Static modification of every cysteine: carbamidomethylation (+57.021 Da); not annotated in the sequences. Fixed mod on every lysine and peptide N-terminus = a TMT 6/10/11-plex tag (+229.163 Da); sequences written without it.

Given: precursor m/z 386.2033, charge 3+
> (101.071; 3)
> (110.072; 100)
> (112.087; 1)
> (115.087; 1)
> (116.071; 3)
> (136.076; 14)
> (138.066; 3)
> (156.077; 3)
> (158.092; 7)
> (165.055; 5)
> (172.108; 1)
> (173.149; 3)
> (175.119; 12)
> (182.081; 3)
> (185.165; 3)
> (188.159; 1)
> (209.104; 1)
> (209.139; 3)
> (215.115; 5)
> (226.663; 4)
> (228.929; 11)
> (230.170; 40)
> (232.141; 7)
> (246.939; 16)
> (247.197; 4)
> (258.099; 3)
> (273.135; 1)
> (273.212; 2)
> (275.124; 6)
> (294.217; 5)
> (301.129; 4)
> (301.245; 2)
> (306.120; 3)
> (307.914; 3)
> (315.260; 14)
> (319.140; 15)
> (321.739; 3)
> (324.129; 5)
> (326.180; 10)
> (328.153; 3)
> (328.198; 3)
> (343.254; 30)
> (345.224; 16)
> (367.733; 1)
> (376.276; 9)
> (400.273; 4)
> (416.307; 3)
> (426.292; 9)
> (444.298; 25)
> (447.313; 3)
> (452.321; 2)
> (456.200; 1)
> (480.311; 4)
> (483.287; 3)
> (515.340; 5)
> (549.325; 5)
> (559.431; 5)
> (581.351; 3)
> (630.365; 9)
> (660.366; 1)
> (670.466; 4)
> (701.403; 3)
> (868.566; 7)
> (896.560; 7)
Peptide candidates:
- LTADAHHY (confidence 0.99)
Elemental formula: C49[13C]4H78N13[15N]O15
Explained intensity: 58%
Bond coverage: 7 of 7
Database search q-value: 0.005
Measured neutral mass: 1155.588 Da
Specificity: one end was not made by the enzyme
Residues whose order the peaks leave open: none
Fragment ions:
immonium H 110.072
immonium Y 136.076
y1+ 182.081
int AH 209.104
tag ion 230.170
int HH 275.124
y2-H2O+ 301.129
a1+ 315.260
y2+ 319.140
int DAH 324.129
b1+ 343.254
a2+ 416.307
b2-H2O+ 426.292
b2+ 444.298
y3+ 456.200
b3+ 515.340
b4+ 630.365
b5+ 701.403

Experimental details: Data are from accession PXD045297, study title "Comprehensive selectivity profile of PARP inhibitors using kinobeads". The sample under study is from Homo sapiens. Experimental condition: material: lysate mix of HEK293, K-562, HepG2 cells and placenta; method: kinobeads pull-down, TMT labelled. Digestion enzyme: trypsin.